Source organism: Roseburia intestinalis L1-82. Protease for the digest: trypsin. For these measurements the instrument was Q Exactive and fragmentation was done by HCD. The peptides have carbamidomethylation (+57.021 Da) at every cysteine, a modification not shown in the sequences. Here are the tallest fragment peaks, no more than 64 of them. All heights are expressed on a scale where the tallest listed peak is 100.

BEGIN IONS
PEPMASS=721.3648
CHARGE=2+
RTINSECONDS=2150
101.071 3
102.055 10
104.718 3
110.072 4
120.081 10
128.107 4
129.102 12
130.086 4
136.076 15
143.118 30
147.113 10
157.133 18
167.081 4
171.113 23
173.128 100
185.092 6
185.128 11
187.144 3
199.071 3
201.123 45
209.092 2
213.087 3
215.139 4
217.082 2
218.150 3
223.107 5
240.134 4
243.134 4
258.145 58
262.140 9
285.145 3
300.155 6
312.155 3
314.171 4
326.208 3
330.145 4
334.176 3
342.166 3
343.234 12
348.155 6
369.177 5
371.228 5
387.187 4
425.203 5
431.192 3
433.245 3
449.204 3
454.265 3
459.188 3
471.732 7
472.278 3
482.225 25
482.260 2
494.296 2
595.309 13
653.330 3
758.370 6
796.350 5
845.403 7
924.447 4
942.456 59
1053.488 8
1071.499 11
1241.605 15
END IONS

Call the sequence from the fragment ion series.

The precursor at m/z 721.3648, charge 2+, has a neutral mass of 1440.715 Da.

Reading the y ions from the C-terminus, with water plus a proton (19.018) as the start:
y1 147.113: +128.095 = K
y2 262.140: +115.027 = D
y3 425.203: +163.063 = Y
y4 482.225: +57.022 = G
y5 595.309: +113.084 = L/I
y6 758.370: +163.061 = Y
y7 845.403: +87.033 = S
y8 942.456: +97.053 = P
y9 1071.499: +129.043 = E
y11 1241.605: +170.106 = tentatively A + V, or G + L/I, order unknown
The whole peptide (MH+) lies 200.12 above the last y ion, matching tentatively L/I + S, or T + V, order unknown

b ions: N-terminus first, starting mass one proton (1.007):
b2 201.123: +200.116 = tentatively L/I + S, or T + V, order unknown
b3 258.145: +57.022 = G
b4 371.228: +113.083 = L/I

These singly charged ions give only part of the sequence: (200.116 Da)GLEPSYLGYDK. Leu and Ile weigh the same, so both are written L.

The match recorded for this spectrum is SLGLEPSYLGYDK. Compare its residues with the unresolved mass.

200.116 = SL (calculated 200.116)
Calculated mass 1440.714 Da; observed 1440.715 Da.

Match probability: 99%
Fragment matches: 173.13 (a2), 942.46 (y8), 258.15 (b3), 201.12 (b2), 143.12 (int. LG-CO), 482.23 (y4), 171.11 (int. LG), 136.08 (Imm-Y), 1241.61 (y11), 595.31 (y5), 129.10 (y1-H2O), 343.23 (a4), 1071.50 (y9), 102.06 (Imm-E), 147.11 (y1), 262.14 (y2), 1053.49 (y9-H2O), 471.73 (y8 2+), 845.40 (y7), 758.37 (y6), 348.16 (int. PSY), 300.16 (int. GLE), 185.09 (int. PS), 371.23 (b4), 425.20 (y3), 243.13 (int. LE), 130.09 (y1-NH3), 215.14 (int. LE-CO), 240.13 (b3-H2O), 330.15 (int. PSY-H2O), 924.45 (y8-H2O), 167.08 (int. PS-H2O), 334.18 (int. YLG), 449.20 (int. LGYD), 482.26 (b5-H2O)